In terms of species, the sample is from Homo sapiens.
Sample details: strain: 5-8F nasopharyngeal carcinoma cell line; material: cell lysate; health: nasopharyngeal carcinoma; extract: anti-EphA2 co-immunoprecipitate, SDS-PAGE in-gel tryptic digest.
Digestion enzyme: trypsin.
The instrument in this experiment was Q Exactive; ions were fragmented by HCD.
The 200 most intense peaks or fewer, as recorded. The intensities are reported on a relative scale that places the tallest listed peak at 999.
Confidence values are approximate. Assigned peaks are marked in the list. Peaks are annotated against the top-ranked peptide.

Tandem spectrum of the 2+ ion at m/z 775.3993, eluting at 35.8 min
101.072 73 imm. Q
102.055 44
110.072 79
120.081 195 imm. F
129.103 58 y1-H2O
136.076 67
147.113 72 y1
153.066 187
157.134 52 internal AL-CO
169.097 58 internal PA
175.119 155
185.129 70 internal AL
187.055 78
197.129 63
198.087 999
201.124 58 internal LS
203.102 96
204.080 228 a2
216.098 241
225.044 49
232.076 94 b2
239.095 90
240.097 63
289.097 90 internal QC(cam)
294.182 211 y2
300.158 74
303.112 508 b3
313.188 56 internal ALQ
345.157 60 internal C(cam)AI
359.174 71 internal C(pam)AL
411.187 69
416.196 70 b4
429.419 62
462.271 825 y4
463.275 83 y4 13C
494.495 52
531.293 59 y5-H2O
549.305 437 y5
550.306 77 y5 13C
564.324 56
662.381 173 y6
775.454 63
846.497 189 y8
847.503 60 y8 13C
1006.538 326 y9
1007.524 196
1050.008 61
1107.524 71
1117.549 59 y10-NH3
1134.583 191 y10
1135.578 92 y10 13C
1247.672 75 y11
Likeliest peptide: GC(pam)ALQC(cam)AILSPAFK
Assignment confidence: favoured, 75%